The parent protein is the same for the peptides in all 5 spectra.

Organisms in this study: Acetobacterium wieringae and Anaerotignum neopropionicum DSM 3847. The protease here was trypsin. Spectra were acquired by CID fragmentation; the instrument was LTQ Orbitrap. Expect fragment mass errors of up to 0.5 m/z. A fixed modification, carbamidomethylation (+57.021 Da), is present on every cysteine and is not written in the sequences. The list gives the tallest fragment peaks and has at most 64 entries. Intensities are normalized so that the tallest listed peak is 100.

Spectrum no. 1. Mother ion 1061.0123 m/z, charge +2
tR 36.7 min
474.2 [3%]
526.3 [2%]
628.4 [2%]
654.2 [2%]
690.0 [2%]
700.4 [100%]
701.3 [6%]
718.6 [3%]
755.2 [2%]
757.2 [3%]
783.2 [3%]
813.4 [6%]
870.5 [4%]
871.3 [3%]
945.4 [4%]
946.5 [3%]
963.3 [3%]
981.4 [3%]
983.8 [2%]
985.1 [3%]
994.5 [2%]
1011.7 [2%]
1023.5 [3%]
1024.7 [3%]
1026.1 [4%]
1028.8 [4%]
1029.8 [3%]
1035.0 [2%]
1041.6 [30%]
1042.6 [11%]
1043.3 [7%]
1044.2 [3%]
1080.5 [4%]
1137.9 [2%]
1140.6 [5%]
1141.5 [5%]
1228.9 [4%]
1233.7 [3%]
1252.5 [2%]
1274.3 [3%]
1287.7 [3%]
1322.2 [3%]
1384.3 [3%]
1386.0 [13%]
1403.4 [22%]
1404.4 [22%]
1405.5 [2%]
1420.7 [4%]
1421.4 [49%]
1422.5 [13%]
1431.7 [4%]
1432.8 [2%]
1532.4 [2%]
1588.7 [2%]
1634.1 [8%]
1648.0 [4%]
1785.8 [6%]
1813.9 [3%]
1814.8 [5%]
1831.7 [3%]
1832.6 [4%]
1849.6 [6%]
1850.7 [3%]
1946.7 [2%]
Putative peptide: DGDTVTTSGFVGNGIPEALDR - 99%
Identified fragments:
474.2 [3%] y4
526.3 [2%] ?
628.4 [2%] ?
654.2 [2%] ?
690.0 [2%] ?
700.4 [100%] y6
701.3 [6%] y6+i
718.6 [3%] ?
755.2 [2%] ?
757.2 [3%] ?
783.2 [3%] ?
813.4 [6%] y7
870.5 [4%] y8
871.3 [3%] ?
945.4 [4%] ?
946.5 [3%] ?
963.3 [3%] ?
981.4 [3%] b10
983.8 [2%] ?
985.1 [3%] ?
994.5 [2%] ?
1011.7 [2%] ?
1023.5 [3%] y10-H2O
1024.7 [3%] ?
1026.1 [4%] ?
1028.8 [4%] ?
1029.8 [3%] ?
1035.0 [2%] ?
1041.6 [30%] y10
1042.6 [11%] y10+i
1043.3 [7%] ?
1044.2 [3%] ?
1080.5 [4%] b11
1137.9 [2%] ?
1140.6 [5%] y11
1141.5 [5%] y11+i
1228.9 [4%] ?
1233.7 [3%] b13-H2O
1252.5 [2%] ?
1274.3 [3%] ?
1287.7 [3%] y12
1322.2 [3%] ?
1384.3 [3%] ?
1386.0 [13%] ?
1403.4 [22%] b15-H2O
1404.4 [22%] b15-H2O+i
1405.5 [2%] ?
1420.7 [4%] ?
1421.4 [49%] b15
1422.5 [13%] b15+i
1431.7 [4%] y14
1432.8 [2%] y14+i
1532.4 [2%] ?
1588.7 [2%] ?
1634.1 [8%] ?
1648.0 [4%] ?
1785.8 [6%] ?
1813.9 [3%] b19-H2O
1814.8 [5%] b19-NH3
1831.7 [3%] ?
1832.6 [4%] ?
1849.6 [6%] ?
1850.7 [3%] ?
1946.7 [2%] ?

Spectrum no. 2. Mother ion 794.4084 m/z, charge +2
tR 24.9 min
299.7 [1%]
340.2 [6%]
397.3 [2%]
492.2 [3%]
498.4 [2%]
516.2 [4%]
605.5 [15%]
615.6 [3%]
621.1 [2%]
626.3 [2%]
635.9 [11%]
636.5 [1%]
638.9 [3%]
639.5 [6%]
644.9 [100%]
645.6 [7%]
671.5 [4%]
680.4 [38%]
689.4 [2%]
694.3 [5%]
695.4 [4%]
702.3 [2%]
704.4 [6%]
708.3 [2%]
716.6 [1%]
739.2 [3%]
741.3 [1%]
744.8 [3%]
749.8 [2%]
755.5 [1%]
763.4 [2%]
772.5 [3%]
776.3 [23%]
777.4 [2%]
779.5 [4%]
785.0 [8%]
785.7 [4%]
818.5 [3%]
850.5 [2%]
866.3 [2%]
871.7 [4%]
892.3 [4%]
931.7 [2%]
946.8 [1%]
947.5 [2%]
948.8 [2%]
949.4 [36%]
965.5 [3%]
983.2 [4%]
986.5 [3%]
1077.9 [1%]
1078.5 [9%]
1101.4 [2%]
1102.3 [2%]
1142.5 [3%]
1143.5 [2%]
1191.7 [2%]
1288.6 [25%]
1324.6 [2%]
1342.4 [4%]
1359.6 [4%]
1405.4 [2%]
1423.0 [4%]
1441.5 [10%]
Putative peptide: EVAPLEGTSVCQAVK - 99%
Identified fragments:
299.7 [1%] ?
340.2 [6%] ?
397.3 [2%] b4
492.2 [3%] b5-H2O
498.4 [2%] ?
516.2 [4%] ?
605.5 [15%] y5
615.6 [3%] ?
621.1 [2%] ?
626.3 [2%] ?
635.9 [11%] y12-H2O²⁺
636.5 [1%] ?
638.9 [3%] ?
639.5 [6%] b6
644.9 [100%] y12²⁺
645.6 [7%] ?
671.5 [4%] ?
680.4 [38%] y13²⁺
689.4 [2%] ?
694.3 [5%] ?
695.4 [4%] ?
702.3 [2%] ?
704.4 [6%] y6
708.3 [2%] ?
716.6 [1%] ?
739.2 [3%] ?
741.3 [1%] ?
744.8 [3%] ?
749.8 [2%] ?
755.5 [1%] ?
763.4 [2%] ?
772.5 [3%] ?
776.3 [23%] ?
777.4 [2%] ?
779.5 [4%] b8-H2O
785.0 [8%] precursor-H2O²⁺
785.7 [4%] ?
818.5 [3%] ?
850.5 [2%] ?
866.3 [2%] b9-H2O
871.7 [4%] ?
892.3 [4%] y8
931.7 [2%] ?
946.8 [1%] ?
947.5 [2%] ?
948.8 [2%] ?
949.4 [36%] y9
965.5 [3%] b10-H2O
983.2 [4%] ?
986.5 [3%] ?
1077.9 [1%] ?
1078.5 [9%] y10
1101.4 [2%] ?
1102.3 [2%] ?
1142.5 [3%] ?
1143.5 [2%] ?
1191.7 [2%] ?
1288.6 [25%] y12
1324.6 [2%] b13-H2O
1342.4 [4%] ?
1359.6 [4%] y13
1405.4 [2%] ?
1423.0 [4%] ?
1441.5 [10%] b14

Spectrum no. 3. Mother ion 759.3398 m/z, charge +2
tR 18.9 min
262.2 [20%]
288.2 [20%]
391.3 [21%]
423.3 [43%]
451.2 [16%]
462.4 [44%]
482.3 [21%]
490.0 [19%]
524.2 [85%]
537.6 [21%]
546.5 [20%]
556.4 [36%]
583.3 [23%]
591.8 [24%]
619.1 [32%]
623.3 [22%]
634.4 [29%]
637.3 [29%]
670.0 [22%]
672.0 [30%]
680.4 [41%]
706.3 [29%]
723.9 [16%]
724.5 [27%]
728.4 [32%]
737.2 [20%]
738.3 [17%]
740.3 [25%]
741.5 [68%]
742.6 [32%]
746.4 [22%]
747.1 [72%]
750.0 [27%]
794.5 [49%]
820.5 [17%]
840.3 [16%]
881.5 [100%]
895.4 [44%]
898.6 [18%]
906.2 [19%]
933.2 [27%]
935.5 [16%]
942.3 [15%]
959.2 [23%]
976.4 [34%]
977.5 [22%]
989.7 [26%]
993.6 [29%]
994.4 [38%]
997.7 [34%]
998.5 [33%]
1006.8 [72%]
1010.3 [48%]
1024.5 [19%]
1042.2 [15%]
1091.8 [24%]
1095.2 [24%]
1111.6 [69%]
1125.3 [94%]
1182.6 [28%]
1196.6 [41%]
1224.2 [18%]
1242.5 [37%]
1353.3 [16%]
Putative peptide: GTYADESGNVTFEK - 99%
Identified fragments:
262.2 [20%] ?
288.2 [20%] ?
391.3 [21%] ?
423.3 [43%] y3
451.2 [16%] ?
462.4 [44%] ?
482.3 [21%] ?
490.0 [19%] ?
524.2 [85%] y4
537.6 [21%] ?
546.5 [20%] ?
556.4 [36%] ?
583.3 [23%] ?
591.8 [24%] ?
619.1 [32%] b6-H2O
623.3 [22%] y5
634.4 [29%] ?
637.3 [29%] b6
670.0 [22%] ?
672.0 [30%] ?
680.4 [41%] y12²⁺
706.3 [29%] b7-H2O
723.9 [16%] ?
724.5 [27%] b7
728.4 [32%] ?
737.2 [20%] y6
738.3 [17%] ?
740.3 [25%] ?
741.5 [68%] ?
742.6 [32%] ?
746.4 [22%] ?
747.1 [72%] ?
750.0 [27%] ?
794.5 [49%] y7
820.5 [17%] ?
840.3 [16%] ?
881.5 [100%] y8
895.4 [44%] b9
898.6 [18%] ?
906.2 [19%] ?
933.2 [27%] ?
935.5 [16%] ?
942.3 [15%] ?
959.2 [23%] ?
976.4 [34%] b10-H2O
977.5 [22%] ?
989.7 [26%] ?
993.6 [29%] y9-NH3
994.4 [38%] b10
997.7 [34%] ?
998.5 [33%] ?
1006.8 [72%] ?
1010.3 [48%] y9
1024.5 [19%] ?
1042.2 [15%] ?
1091.8 [24%] ?
1095.2 [24%] ?
1111.6 [69%] ?
1125.3 [94%] y10
1182.6 [28%] ?
1196.6 [41%] y11
1224.2 [18%] ?
1242.5 [37%] b12
1353.3 [16%] ?

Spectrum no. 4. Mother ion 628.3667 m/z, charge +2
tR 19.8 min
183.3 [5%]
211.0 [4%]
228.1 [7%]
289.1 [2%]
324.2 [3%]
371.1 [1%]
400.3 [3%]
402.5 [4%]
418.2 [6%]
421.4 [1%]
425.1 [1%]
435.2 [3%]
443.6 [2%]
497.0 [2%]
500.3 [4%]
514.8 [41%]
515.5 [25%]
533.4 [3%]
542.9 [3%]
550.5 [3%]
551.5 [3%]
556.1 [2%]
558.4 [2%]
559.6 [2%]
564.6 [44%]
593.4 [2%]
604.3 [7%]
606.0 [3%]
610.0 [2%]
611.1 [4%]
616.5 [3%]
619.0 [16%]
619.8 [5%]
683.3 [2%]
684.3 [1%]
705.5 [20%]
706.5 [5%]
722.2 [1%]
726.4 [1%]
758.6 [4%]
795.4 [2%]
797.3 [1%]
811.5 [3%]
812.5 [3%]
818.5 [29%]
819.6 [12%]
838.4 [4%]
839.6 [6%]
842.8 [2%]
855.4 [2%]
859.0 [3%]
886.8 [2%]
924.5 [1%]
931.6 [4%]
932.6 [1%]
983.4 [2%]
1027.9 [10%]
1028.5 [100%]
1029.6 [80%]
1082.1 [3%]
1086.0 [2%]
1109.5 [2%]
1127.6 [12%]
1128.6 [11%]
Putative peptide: KVPIITADEAAK - 99%
Identified fragments:
183.3 [5%] ?
211.0 [4%] b2-NH3
228.1 [7%] b2
289.1 [2%] y3
324.2 [3%] ?
371.1 [1%] ?
400.3 [3%] y4-H2O
402.5 [4%] ?
418.2 [6%] y4
421.4 [1%] ?
425.1 [1%] ?
435.2 [3%] ?
443.6 [2%] ?
497.0 [2%] ?
500.3 [4%] ?
514.8 [41%] y10²⁺
515.5 [25%] ?
533.4 [3%] b5-H2O
542.9 [3%] ?
550.5 [3%] ?
551.5 [3%] ?
556.1 [2%] ?
558.4 [2%] ?
559.6 [2%] ?
564.6 [44%] y11²⁺
593.4 [2%] ?
604.3 [7%] y6
606.0 [3%] ?
610.0 [2%] ?
611.1 [4%] ?
616.5 [3%] ?
619.0 [16%] ?
619.8 [5%] ?
683.3 [2%] ?
684.3 [1%] ?
705.5 [20%] b7-H2O
706.5 [5%] ?
722.2 [1%] ?
726.4 [1%] ?
758.6 [4%] ?
795.4 [2%] ?
797.3 [1%] ?
811.5 [3%] ?
812.5 [3%] ?
818.5 [29%] y8
819.6 [12%] y8+i
838.4 [4%] b8
839.6 [6%] ?
842.8 [2%] ?
855.4 [2%] ?
859.0 [3%] ?
886.8 [2%] ?
924.5 [1%] ?
931.6 [4%] y9
932.6 [1%] y9+i
983.4 [2%] ?
1027.9 [10%] ?
1028.5 [100%] y10
1029.6 [80%] y10+i
1082.1 [3%] ?
1086.0 [2%] ?
1109.5 [2%] ?
1127.6 [12%] y11
1128.6 [11%] ?

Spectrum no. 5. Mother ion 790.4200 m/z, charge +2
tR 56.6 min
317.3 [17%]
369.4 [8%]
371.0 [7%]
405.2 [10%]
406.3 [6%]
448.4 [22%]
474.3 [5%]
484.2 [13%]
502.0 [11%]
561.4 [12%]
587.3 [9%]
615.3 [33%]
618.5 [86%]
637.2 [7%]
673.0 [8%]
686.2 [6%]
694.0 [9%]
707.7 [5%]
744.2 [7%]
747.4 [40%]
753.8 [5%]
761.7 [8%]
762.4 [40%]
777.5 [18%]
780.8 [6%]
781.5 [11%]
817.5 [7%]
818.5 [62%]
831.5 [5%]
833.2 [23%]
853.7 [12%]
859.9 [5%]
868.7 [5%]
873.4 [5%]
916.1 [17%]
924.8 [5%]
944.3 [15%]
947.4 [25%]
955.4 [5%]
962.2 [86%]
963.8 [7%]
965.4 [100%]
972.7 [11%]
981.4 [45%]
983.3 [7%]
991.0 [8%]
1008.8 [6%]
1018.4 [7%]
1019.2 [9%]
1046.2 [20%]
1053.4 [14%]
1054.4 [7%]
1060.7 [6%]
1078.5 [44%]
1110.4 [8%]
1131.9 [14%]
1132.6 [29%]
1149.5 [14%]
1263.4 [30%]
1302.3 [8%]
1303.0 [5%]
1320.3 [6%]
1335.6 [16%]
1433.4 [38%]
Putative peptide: LMDAALFAEGLMGLK - 99%
Identified fragments:
317.3 [17%] y3
369.4 [8%] ?
371.0 [7%] ?
405.2 [10%] ?
406.3 [6%] ?
448.4 [22%] y4
474.3 [5%] ?
484.2 [13%] b5-H2O
502.0 [11%] b5
561.4 [12%] y5
587.3 [9%] a6
615.3 [33%] b6
618.5 [86%] y6
637.2 [7%] ?
673.0 [8%] ?
686.2 [6%] ?
694.0 [9%] ?
707.7 [5%] ?
744.2 [7%] b7-H2O
747.4 [40%] y7
753.8 [5%] ?
761.7 [8%] ?
762.4 [40%] b7
777.5 [18%] ?
780.8 [6%] ?
781.5 [11%] precursor-H2O²⁺
817.5 [7%] ?
818.5 [62%] y8
831.5 [5%] ?
833.2 [23%] b8
853.7 [12%] ?
859.9 [5%] ?
868.7 [5%] ?
873.4 [5%] ?
916.1 [17%] ?
924.8 [5%] ?
944.3 [15%] b9-H2O
947.4 [25%] y9-H2O
955.4 [5%] ?
962.2 [86%] b9
963.8 [7%] ?
965.4 [100%] y9
972.7 [11%] ?
981.4 [45%] ?
983.3 [7%] ?
991.0 [8%] ?
1008.8 [6%] ?
1018.4 [7%] ?
1019.2 [9%] b10
1046.2 [20%] ?
1053.4 [14%] ?
1054.4 [7%] ?
1060.7 [6%] y10-H2O
1078.5 [44%] y10
1110.4 [8%] ?
1131.9 [14%] ?
1132.6 [29%] b11 or y11-NH3
1149.5 [14%] y11
1263.4 [30%] b12
1302.3 [8%] ?
1303.0 [5%] ?
1320.3 [6%] ?
1335.6 [16%] y13
1433.4 [38%] b14

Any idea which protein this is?
Acetate CoA-transferase YdiF (ydiF, A0A136WE04, Anaerotignum neopropionicum).

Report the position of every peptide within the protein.
KVPIITADEAAK (3-14), DGDTVTTSGFVGNGIPEALDR (18-38), GTYADESGNVTFEK (178-191), EVAPLEGTSVCQAVK (192-206), LMDAALFAEGLMGLK (506-520).

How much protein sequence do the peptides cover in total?
77 of 524 residues (15%).